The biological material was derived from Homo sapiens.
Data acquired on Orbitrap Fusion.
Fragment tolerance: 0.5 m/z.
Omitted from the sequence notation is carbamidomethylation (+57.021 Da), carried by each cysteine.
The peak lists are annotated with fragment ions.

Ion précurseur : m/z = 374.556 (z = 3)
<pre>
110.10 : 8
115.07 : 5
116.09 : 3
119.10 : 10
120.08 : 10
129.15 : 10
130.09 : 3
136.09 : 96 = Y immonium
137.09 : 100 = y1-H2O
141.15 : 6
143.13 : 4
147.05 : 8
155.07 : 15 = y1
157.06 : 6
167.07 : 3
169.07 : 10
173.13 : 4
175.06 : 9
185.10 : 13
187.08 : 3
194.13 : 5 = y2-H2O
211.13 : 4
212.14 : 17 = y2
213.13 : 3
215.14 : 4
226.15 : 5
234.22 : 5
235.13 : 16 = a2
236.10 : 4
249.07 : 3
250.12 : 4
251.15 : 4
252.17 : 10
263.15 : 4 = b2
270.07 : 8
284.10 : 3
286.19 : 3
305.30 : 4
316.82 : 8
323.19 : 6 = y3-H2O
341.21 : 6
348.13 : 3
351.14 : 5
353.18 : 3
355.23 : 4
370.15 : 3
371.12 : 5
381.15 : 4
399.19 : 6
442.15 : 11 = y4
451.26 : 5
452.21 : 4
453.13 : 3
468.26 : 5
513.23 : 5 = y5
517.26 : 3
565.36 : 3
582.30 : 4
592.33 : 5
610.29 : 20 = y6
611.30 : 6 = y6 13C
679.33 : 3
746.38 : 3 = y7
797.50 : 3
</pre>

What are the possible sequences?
{"YVLK(+8)PATEGK(+8)": 0.99}